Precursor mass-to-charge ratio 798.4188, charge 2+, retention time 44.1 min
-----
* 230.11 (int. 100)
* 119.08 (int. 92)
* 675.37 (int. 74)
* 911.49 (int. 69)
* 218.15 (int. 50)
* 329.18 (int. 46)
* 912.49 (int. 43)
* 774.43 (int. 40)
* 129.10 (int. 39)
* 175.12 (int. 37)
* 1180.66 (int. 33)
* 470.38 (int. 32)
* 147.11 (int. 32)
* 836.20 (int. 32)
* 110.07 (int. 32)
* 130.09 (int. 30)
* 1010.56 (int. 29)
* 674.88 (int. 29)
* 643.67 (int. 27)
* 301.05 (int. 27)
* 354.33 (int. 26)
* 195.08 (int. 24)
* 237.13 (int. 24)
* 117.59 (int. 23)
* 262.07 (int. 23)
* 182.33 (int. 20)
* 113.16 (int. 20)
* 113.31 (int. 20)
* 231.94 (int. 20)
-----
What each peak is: 147.11: y1 | 218.15: y2 | 675.37: y6 | 774.43: y7 | 911.49: y8 | 1010.56: y9 | 1180.66: y11 | 230.11: b2 | 129.10: y1-18 | 130.09: y1-17 | 329.18: y3-18 | 237.13: int. VH | 110.07: immonium H
Matches:
#1 TQADGLVHVSLQEAK (confidence 0.99)
Elemental formula: C68H114N20O24
Mass error: -5.3 ppm
Share of listed intensity explained: 55%
Protein: Soluble pyridine nucleotide transhydrogenase (sthA, A0A0K2G993)
Precursor neutral mass: 1594.823 Da
Order not shown by the fragments: T1-Q2, A3-D4, G5-L6, S10-E13

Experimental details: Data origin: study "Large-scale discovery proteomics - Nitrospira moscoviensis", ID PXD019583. The sample was prepared from Nitrospira moscoviensis. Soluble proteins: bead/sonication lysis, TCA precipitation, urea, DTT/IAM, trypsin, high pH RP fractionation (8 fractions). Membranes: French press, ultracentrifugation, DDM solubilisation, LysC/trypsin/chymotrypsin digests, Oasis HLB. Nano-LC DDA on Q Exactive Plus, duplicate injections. The sample: run type: fraction series; strain: M-1; genome: NZ_CP011801.1; material: cells; medium: NOB mineral salts medium with nitrite; setting: membrane bioreactor, steady state; extract: soluble protein fraction, high pH reversed-phase fractionated; fraction: high pH fraction 8. The protease used was trypsin.